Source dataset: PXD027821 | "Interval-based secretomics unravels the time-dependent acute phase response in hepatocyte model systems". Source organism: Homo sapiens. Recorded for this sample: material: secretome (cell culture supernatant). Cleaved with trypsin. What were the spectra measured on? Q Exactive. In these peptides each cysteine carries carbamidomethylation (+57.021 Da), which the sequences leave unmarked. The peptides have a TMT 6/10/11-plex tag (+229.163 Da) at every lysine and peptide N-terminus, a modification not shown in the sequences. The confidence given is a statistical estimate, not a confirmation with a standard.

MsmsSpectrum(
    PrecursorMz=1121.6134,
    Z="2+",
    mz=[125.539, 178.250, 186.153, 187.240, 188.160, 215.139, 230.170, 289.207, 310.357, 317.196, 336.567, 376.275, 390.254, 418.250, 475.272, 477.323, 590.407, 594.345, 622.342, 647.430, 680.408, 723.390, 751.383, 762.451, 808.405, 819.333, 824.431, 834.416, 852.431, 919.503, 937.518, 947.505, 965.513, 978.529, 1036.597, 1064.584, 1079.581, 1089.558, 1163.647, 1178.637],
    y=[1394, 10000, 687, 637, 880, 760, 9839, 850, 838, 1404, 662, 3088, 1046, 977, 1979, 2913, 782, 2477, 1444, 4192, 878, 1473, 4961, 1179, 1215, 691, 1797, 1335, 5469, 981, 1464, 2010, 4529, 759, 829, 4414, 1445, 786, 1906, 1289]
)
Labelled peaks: [(376.275, "y1"), (477.323, "y2"), (590.407, "y3"), (647.430, "y4"), (762.451, "y5"), (978.529, "y7"), (1079.581, "y8"), (1178.637, "y9"), (418.250, "b2"), (475.272, "b3"), (622.342, "b4"), (751.383, "b5"), (852.431, "b6"), (965.513, "b7"), (1064.584, "b8"), (1163.647, "b9"), (834.416, "b6-H2O"), (947.505, "b7-H2O"), (289.207, "a1"), (390.254, "a2"), (594.345, "a4"), (723.390, "a5"), (824.431, "a6"), (937.518, "a7"), (215.139, "internal TL"), (230.170, "intact tag")]
Best hit: STGFETLVVTSEDGITK
Certainty: 99%
Alternative assignments: -
Molecular formula: C93[13C]8H166N20[15N]2O34; Cleavages seen: 14 of 16; Residues the ladder does not order: S1-T2, S11-E12